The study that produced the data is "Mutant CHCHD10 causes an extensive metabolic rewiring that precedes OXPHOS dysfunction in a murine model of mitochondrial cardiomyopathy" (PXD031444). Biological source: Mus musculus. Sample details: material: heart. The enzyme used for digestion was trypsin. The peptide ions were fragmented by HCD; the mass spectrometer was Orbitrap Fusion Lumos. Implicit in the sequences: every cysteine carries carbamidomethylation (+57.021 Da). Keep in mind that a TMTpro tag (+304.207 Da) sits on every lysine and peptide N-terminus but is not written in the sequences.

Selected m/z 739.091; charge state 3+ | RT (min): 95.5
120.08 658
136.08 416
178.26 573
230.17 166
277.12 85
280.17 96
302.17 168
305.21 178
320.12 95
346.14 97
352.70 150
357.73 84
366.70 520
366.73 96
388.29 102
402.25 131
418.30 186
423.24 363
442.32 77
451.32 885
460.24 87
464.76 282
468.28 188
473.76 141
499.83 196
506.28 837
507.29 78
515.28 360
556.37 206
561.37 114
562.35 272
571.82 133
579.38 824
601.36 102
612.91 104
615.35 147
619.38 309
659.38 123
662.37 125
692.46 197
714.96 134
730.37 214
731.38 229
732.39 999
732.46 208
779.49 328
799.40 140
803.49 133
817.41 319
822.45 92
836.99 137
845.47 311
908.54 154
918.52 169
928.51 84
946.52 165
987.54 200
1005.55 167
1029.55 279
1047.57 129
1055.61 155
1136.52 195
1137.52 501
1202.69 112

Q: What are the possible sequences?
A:
1. SNPELTTLFESIQK (99%)

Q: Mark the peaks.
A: 451.32 (y1) | 579.38 (y2) | 692.46 (y3) | 779.49 (y4) | 908.54 (y5) | 1055.61 (y6) | 732.39 (b4) | 845.47 (b5) | 946.52 (b6) | 1047.57 (b7) | 561.37 (y2-H2O) | 562.35 (y2-NH3) | 928.51 (b6-H2O) | 1029.55 (b7-H2O) | 918.52 (a6) | 120.08 (F immonium) | 305.21 (whole tag)

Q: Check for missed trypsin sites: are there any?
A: Missed sites: 0.

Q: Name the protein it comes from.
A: Cullin-associated NEDD8-dissociated protein 2 (Cand2, Q6ZQ73), residues 1208 to 1221.

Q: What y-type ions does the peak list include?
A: y1, y2, y3, y4, y5 and y6.